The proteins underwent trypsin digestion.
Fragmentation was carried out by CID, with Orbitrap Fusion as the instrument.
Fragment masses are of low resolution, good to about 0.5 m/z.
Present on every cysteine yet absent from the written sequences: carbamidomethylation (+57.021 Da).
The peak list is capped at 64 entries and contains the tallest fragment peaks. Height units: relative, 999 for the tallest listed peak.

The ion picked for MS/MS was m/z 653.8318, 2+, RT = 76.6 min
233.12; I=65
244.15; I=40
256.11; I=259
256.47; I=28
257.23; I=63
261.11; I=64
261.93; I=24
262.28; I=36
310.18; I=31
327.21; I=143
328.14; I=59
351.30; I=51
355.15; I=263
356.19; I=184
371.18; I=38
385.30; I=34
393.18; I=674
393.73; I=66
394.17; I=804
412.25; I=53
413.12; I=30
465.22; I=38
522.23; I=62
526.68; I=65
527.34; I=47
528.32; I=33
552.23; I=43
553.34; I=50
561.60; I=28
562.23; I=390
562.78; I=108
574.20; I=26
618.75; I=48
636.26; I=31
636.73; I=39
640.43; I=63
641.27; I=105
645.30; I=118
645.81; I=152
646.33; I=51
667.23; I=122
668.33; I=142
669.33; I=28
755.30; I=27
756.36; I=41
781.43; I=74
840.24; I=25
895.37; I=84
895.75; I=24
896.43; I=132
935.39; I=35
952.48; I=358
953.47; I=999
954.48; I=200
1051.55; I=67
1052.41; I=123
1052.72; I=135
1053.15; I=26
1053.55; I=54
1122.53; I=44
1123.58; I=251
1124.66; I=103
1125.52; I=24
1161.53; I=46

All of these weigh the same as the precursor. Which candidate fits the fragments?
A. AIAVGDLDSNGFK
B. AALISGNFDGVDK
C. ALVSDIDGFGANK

AIAVGDLDSNGFK, option A. A count of matched b and y ions gives 17 for A, 5 for B and 6 for C.

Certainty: confident, 99%
Peak annotations: {"b3": 256.11, "a4": 327.21, "y3": 351.30, "b4": 355.15, "b5-H2O": 394.17, "b5": 412.25, "y4": 465.22, "b6": 527.34, "y5": 552.23, "y11 2+": 562.23, "b7": 640.43, "precursor-NH3 2+": 645.81, "y6": 667.23, "b8": 755.30, "y8": 895.37, "y9-NH3": 935.39, "y9": 952.48, "y10": 1051.55, "y11": 1122.53}